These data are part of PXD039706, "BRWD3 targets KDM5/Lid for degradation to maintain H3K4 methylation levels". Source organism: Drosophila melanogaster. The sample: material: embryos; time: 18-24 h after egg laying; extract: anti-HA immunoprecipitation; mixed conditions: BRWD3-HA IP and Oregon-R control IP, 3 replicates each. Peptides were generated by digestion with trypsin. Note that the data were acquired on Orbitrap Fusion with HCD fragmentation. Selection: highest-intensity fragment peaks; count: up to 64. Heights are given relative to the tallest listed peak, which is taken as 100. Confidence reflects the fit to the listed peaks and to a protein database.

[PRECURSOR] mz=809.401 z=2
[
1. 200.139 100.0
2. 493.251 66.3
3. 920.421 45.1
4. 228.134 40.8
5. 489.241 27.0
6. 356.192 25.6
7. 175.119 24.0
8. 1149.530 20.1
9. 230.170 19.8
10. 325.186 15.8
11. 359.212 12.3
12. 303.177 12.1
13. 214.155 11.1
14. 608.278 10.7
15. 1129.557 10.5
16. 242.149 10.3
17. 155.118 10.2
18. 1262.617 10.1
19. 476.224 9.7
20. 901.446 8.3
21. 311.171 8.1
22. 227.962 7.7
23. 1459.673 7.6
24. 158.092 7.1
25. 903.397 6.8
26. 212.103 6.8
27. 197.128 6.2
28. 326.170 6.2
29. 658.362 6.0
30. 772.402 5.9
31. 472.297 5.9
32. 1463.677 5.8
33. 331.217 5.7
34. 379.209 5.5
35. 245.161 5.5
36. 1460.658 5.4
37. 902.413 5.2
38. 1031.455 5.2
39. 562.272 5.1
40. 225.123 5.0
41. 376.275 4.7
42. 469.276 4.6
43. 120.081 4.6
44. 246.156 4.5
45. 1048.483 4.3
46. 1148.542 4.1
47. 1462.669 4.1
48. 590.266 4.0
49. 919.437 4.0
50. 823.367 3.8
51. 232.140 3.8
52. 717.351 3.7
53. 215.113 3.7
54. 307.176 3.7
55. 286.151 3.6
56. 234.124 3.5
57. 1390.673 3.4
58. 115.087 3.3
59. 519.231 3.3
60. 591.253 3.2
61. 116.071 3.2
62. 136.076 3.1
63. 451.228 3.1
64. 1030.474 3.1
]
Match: (+229.16)-ELE(+57.02)NELDGEQR
Posterior probability: 0.90
Chemical formula: C63[13C]4H109N18[15N]O27
Monoisotopic mass: 1616.7845 Da
Intensity explained: 22%
Backbone bonds with an ion: 8 of 10
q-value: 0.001
Order not fixed by the main ion series: L6-D7, G8-E9
Fragment assignments: 489.241 y4, 175.119 y1, 230.170 tag ion, 359.212 b1, 303.177 y2, 1129.557 b7, 901.446 b5, 158.092 y1-NH3, 658.362 b3, 772.402 b4, 472.297 b2, 331.217 a1, 717.351 y6, 286.151 y2-NH3